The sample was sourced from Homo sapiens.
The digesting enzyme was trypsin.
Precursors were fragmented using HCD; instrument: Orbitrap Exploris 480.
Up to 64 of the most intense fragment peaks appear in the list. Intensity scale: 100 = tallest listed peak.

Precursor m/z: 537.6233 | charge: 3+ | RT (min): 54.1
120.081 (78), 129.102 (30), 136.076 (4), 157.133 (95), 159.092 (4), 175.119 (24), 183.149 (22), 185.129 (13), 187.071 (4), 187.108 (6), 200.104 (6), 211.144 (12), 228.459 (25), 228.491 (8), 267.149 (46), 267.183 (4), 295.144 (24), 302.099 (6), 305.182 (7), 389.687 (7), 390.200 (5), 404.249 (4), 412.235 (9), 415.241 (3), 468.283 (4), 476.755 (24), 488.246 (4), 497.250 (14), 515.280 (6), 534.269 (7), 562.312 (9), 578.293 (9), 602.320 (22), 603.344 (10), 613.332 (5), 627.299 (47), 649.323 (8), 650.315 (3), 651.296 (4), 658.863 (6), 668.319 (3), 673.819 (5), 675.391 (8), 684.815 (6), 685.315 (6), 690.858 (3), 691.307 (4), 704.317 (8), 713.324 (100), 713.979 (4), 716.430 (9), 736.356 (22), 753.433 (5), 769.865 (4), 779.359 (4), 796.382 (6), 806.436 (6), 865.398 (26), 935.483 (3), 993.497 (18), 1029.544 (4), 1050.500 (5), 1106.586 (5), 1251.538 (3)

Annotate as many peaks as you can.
{"y1+": 175.119, "y5+": 578.293, "y6+": 649.323, "y7+": 736.356, "y8+": 865.398, "y9+": 993.497, "y9++": 497.250, "y10+": 1106.586, "y11++": 602.320, "y12++": 658.863, "b2+": 295.144, "y9-H2O++": 488.246, "a2+": 267.149, "internal PIKE": 468.283, "imm(F)": 120.081}

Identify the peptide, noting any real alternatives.
1. FFLPIKESATSTNR [99%]

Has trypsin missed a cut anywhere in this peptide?
Cleavage was missed after K6, for a total of 1.

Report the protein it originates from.
MSL complex subunit 3 (MSL3, Q8N5Y2), residues 290 to 303.

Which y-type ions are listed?
y1, y5, y6, y7, y8, y9, y10, y11 and y12.